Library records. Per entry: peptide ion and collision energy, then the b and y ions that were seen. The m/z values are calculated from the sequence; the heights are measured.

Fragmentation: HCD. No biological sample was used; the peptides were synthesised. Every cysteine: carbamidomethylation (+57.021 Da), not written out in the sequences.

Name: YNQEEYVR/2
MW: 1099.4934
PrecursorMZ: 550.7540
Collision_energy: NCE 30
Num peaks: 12
175.119 49 y1
274.187 21 y2
278.114 42 b2
406.172 9 b3
412.201 6 y6^2
437.251 43 y3
469.222 9 y7^2
535.215 2 b4
566.293 67 y4
695.336 81 y5
823.394 100 y6
937.437 38 y7

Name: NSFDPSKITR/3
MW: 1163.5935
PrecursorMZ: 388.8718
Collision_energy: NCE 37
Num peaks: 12
175.119 42 y1
202.082 3 b2
259.176 4 y4^2
276.167 27 y2
302.692 7 y5^2
351.219 64 y6^2
389.251 62 y3
408.732 8 y7^2
517.346 43 y4
604.378 100 y5
701.430 49 y6
816.457 4 y7

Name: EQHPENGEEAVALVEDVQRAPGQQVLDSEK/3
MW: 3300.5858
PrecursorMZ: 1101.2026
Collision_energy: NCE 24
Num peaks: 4
395.167 4 b3
1101.525 100 b20^2
1454.220 1 y27^2
1455.755 2 y13

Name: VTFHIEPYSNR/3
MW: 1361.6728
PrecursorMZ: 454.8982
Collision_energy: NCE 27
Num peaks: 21
175.119 5 y1
201.123 17 b2
243.129 2 b4^2
289.162 4 y2
299.671 1 b5^2
318.659 39 y5^2
364.192 8 b6^2
376.194 48 y3
412.719 5 b7^2
485.251 13 b4
508.251 61 y8^2
539.257 31 y4
581.786 32 y9^2
598.335 10 b5
632.309 74 y10^2
636.310 100 y5
727.377 22 b6
765.353 37 y6
824.430 4 b7
878.437 39 y7
1015.496 5 y8

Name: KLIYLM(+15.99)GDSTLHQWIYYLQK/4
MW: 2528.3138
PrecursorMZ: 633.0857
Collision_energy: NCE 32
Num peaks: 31
147.113 18 y1
242.186 7 b2
275.171 20 y2
316.213 3 b5^2
355.270 24 b3
357.695 1 y5^2
388.255 20 y3
389.730 10 b6^2
518.334 60 b4
551.319 21 y4
631.418 100 b5
633.642 3 y15^3
639.835 16 y9^2
671.336 2 y16^3
694.866 4 b12^2
696.377 6 y10^2
714.382 38 y5
746.901 6 y11^2
752.391 2 b18^3
758.895 11 b13^2
778.453 4 b6
790.417 24 y12^2
827.466 16 y6
835.475 3 b7
847.930 10 y13^2
851.935 6 b14^2
876.441 58 y14^2
949.959 16 y15^2
1013.545 17 y7
1141.604 10 y8
1278.663 6 y9

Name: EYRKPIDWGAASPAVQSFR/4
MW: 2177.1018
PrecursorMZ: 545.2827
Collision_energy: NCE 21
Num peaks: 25
175.119 3 y1
269.143 10 y4^2
318.677 19 y5^2
322.187 4 y2
402.722 34 y7^2
409.219 35 y3
446.238 2 y8^2
449.214 1 b3
458.898 5 b12^3
491.249 4 b13^3
514.928 6 b14^3
537.278 89 y4
545.786 80 y11^2
547.951 6 b15^3
608.809 3 b10^2
619.648 2 b17^3
636.346 28 y5
644.328 15 b11^2
674.362 1 b5
687.844 63 b12^2
707.383 8 y6
771.889 100 b14^2
804.436 6 y7
821.423 14 b15^2
865.455 2 y16^2

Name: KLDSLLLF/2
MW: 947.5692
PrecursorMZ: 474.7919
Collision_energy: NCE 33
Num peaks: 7
166.086 100 y1
279.170 32 y2
357.213 9 b3
444.245 5 b4
557.329 40 b5
670.413 91 b6
783.497 30 b7

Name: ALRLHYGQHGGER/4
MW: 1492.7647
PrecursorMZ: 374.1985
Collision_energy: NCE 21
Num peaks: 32
175.119 8 y1
181.095 2 y3^2
185.128 2 b2
209.606 4 y4^2
278.135 16 y5^2
296.190 37 b5^2
301.807 8 y8^3
304.162 4 y2
341.230 7 b3
342.165 2 y6^2
347.493 9 y9^3
359.530 34 b9^3
361.183 20 y3
370.675 45 y7^2
377.722 8 b6^2
378.537 16 b10^3
385.188 3 y10^3
397.544 3 b11^3
406.232 5 b7^2
418.204 92 y4
437.222 33 y11^3
440.558 4 b12^3
452.207 100 y8^2
454.314 5 b4
470.262 28 b8^2
474.916 46 y12^3
520.736 4 y9^2
538.791 2 b9^2
555.263 12 y5
591.373 18 b5
740.343 2 y7
811.457 2 b7

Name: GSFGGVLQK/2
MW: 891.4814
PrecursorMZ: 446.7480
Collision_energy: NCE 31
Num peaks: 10
145.061 12 b2
147.113 15 y1
275.171 15 y2
292.129 1 b3
374.721 10 y7^2
388.255 19 y3
487.324 5 y4
544.345 26 y5
601.367 100 y6
748.435 21 y7

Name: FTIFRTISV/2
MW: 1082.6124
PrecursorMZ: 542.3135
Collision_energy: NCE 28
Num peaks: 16
118.086 9 y1
205.118 35 y2
249.123 30 b2
362.207 2 b3
383.716 3 b6^2
418.255 5 y7^2
440.258 1 b7^2
483.774 2 b8^2
575.351 12 y5
665.377 5 b5
722.420 60 y6
766.425 11 b6
835.504 100 y7
879.509 29 b7
936.551 30 y8
966.541 11 b8

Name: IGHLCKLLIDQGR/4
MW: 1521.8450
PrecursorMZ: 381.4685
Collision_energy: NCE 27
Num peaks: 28
175.119 13 y1
232.140 67 y2
238.117 3 y4^2
294.659 1 y5^2
308.172 31 b3
312.521 1 b8^3
355.194 23 b6^2
360.199 92 y3
388.558 3 b10^3
411.736 47 b7^2
421.256 7 b4
451.587 6 y11^3
468.278 30 b8^2
470.594 54 y12^3
471.790 4 y8^2
475.226 100 y4
524.820 6 b9^2
551.805 10 y9^2
581.286 8 b5
582.334 7 b10^2
588.310 44 y5
608.348 14 y10^2
701.394 23 y6
709.381 20 b6
814.478 11 y7
822.465 24 b7
935.549 5 b8
942.573 3 y8

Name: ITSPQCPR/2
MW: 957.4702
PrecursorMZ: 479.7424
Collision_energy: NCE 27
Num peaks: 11
215.139 28 b2
272.172 5 y2
280.634 2 y4^2
329.160 54 y5^2
372.677 46 y6^2
423.200 3 y7^2
432.202 11 y3
560.261 9 y4
657.314 66 y5
744.346 100 y6
845.393 38 y7

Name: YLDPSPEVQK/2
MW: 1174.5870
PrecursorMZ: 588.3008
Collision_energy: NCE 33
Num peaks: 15
147.113 4 y1
275.171 8 y2
277.155 24 b2
300.671 2 y5^2
344.187 1 y6^2
374.240 10 y3
392.182 16 b3
392.714 13 y7^2
450.227 2 y8^2
503.282 2 y4
600.335 55 y5
687.367 15 y6
784.420 100 y7
899.447 42 y8
1012.531 6 y9

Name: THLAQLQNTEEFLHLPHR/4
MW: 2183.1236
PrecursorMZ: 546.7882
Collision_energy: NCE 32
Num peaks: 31
175.119 18 y1
205.119 1 y3^2
239.114 28 b2
276.150 13 b5^2
312.178 3 y2
330.190 13 y5^2
332.692 10 b6^2
352.198 26 b3
386.732 3 y6^2
396.722 2 b7^2
409.231 89 y3
423.235 27 b4
426.891 1 y10^3
453.743 2 b8^2
460.267 7 y7^2
504.267 3 b9^2
522.315 33 y4
524.788 13 y8^2
551.294 100 b5
589.309 43 y9^2
639.833 29 y10^2
649.346 4 y16^3
659.374 38 y5
664.378 34 b6
696.855 48 y11^2
760.884 6 y12^2
772.458 14 y6
792.436 8 b7
919.526 11 y7
1048.569 8 y8
1177.611 5 y9